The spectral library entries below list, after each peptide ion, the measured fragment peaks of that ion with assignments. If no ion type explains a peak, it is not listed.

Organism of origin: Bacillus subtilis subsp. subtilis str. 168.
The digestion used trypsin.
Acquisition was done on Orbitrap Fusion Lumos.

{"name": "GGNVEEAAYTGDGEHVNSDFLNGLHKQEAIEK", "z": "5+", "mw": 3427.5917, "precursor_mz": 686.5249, "peakList": [[129.102, 4, "y1-H2O"], [136.076, 41, "imm Y"], [229.093, 18, "b3"], [229.118, 6, "internal-VE"], [258.145, 5, "y2-H2O"], [259.092, 7, "internal-EE"], [276.155, 4, "y2"], [300.166, 18, "a4"], [328.162, 15, "b4"], [457.205, 5, "b5"], [586.246, 5, "b6"], [633.844, 8, "y11++"], [634.343, 8, "y11++ 13C"], [640.258, 6, "b7-NH3"], [657.284, 11, "b7"], [682.922, 8, "prec-H2O^5"], [683.124, 21, "prec-NH3^5"], [683.324, 19, "prec-NH3^5 13C"], [683.523, 15, "prec-NH3^5 13C2"], [683.724, 11, "prec-NH3^5 13C3"], [690.387, 10, "y12++"], [711.294, 11, "b8-NH3"], [728.321, 26, "b8"], [755.713, 10, "y20+++"], [763.918, 7, "y13++"], [794.056, 14, "y21+++"], [813.063, 62, "y22+++"], [846.746, 100, "y23+++"], [874.359, 6, "b9-NH3"], [891.384, 11, "b9"], [901.101, 25, "y24+++"], [901.434, 53, "y24+++ 13C"], [921.970, 10, "y16++"], [924.778, 9, "y25+++"], [948.453, 5, "y26+++"], [948.793, 16, "y26+++ 13C"], [971.500, 7, "y17++"], [982.533, 6, "y8"]]}
Chance of being right: 0.99

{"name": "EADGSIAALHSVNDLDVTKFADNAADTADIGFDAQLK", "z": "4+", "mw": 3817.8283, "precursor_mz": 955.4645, "peakList": [[173.092, 6, "a2"], [244.093, 5, "internal-ADG"], [260.197, 8, "y2"], [288.120, 6, "a3"], [388.256, 5, "y3"], [403.146, 8, "internal-DTAD"], [459.293, 11, "y4"], [555.241, 5, "b6-H2O"], [574.321, 14, "y5"], [644.290, 4, "b7"], [690.824, 8, "b14++"], [721.389, 28, "y6"], [778.410, 100, "y7"], [819.063, 7, "b24+++"], [891.494, 21, "y8"], [895.932, 5, "b18-H2O++"], [914.768, 17, "b27+++"], [950.964, 9, "prec-H2O++++"], [951.214, 13, "prec-NH3++++"], [951.466, 25, "prec-NH3++++ 13C"], [951.717, 19, "prec-NH3++++ 13C2"], [976.790, 9, "b29+++"], [977.123, 20, "b29+++ 13C"], [1006.521, 47, "y9"], [1014.481, 6, "b30+++"], [1033.493, 7, "b31+++"], [1077.557, 16, "y10"], [1078.037, 6, "b21++"], [1078.552, 17, "y10 13C"], [1133.561, 5, "b12-H2O"], [1135.551, 8, "b22++"], [1178.605, 9, "y11"], [1184.067, 4, "b23-NH3++"], [1192.574, 7, "b23++"], [1219.584, 7, "b24-NH3++"], [1228.089, 8, "b24++"], [1228.594, 14, "b24++ 13C"], [1263.608, 18, "b25++"], [1293.634, 12, "y12"], [1312.114, 6, "b26-H2O++"], [1321.126, 6, "b26++"], [1407.162, 4, "b28++"], [1455.672, 4, "b29-H2O++"], [1456.175, 8, "b29-NH3++"], [1464.680, 26, "b29++"], [1707.818, 4, "b17"]]}
Chance of being right: 0.99